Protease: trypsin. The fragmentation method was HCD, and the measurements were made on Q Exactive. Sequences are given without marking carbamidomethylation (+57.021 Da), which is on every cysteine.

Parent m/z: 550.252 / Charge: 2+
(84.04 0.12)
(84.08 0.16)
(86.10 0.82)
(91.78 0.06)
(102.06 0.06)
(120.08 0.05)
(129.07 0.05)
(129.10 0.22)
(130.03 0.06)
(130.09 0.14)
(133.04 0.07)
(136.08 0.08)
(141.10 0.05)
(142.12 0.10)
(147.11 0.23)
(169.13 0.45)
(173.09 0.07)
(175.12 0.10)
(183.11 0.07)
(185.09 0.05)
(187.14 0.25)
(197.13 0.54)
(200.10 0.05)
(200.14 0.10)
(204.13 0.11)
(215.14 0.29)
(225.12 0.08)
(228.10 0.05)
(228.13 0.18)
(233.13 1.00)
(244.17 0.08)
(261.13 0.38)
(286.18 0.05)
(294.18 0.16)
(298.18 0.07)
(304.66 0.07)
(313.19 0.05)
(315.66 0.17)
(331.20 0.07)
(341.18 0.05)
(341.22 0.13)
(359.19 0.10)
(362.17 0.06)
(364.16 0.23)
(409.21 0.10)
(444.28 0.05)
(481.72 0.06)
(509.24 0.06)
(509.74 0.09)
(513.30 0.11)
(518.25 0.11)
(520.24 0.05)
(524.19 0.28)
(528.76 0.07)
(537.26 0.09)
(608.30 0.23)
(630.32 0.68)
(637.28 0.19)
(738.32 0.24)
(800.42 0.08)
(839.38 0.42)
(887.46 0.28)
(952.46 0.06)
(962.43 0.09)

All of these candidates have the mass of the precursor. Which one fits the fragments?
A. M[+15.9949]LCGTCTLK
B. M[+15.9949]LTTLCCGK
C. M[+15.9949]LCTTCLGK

The answer is B. Matched b and y ions: 4 for A, 10 for B and 5 for C.

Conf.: 0.99
Matched peaks: 147.11 (y1), 204.13 (y2), 364.16 (y3), 524.19 (y4), 637.28 (y5), 738.32 (y6), 839.38 (y7), 952.46 (y8), 261.13 (b2), 362.17 (b3), 129.10 (y1-H2O), 130.09 (y1-NH3), 197.13 (b2-CH4SO), 298.18 (b3-CH4SO), 233.13 (a2), 518.25 (prec-CH4SO 2+), 84.08 (immonium K-NH3), 86.10 (immonium L/I), 133.04 (immonium C(cam))